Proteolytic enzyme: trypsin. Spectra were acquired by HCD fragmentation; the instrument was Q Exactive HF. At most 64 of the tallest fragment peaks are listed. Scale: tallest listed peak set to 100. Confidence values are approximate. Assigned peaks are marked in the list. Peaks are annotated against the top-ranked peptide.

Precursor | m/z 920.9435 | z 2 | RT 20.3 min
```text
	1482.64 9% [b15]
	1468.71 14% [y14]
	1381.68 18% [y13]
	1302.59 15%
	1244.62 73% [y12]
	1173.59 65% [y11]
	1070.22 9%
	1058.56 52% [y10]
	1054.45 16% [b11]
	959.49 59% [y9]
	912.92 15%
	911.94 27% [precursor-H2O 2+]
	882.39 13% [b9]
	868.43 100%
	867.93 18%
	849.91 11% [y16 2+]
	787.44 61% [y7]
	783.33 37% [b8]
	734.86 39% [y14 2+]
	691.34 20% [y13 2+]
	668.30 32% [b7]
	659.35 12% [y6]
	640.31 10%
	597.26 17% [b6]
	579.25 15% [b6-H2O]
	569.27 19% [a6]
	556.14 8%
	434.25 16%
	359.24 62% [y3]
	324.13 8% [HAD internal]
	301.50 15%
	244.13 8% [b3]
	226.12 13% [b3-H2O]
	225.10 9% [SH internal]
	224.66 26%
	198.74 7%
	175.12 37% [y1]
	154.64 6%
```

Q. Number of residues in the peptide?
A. It contains 18 residues.

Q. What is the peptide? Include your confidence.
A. AATESHADVGDKANDAIR (very high)

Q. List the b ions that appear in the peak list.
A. b3, b6, b7, b8, b9, b11 and b15.

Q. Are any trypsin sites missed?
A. The enzyme failed to cut after K12, giving a count of 1.